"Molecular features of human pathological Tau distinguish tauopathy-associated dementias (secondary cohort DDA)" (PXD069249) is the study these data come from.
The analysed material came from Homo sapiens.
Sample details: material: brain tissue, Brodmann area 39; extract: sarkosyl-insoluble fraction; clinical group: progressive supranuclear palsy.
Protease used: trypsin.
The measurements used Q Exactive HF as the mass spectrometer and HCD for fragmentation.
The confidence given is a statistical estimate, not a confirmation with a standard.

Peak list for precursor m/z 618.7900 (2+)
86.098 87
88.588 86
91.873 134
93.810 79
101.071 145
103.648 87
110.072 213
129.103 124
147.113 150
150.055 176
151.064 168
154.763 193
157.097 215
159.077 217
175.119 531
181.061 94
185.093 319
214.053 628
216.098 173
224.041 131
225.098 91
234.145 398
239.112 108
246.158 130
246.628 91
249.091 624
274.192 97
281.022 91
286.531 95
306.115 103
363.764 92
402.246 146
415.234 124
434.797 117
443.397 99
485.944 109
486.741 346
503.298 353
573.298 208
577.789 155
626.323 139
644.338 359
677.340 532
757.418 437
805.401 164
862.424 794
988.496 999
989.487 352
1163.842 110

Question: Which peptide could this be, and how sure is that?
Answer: TM[Oxidation]GC[Propionamide]LATTHSK
Conf.: 99%

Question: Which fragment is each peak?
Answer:
immonium L/I	86.098
immonium H	110.072
y1-H2O	129.103
y1	147.113
b2-CH4SO	185.093
y2	234.145
b2	249.091
b3	306.115
y5	573.298
y6-H2O	626.323
y6	644.338
y7	757.418
y9	988.496

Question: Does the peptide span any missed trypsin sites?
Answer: Count: 0.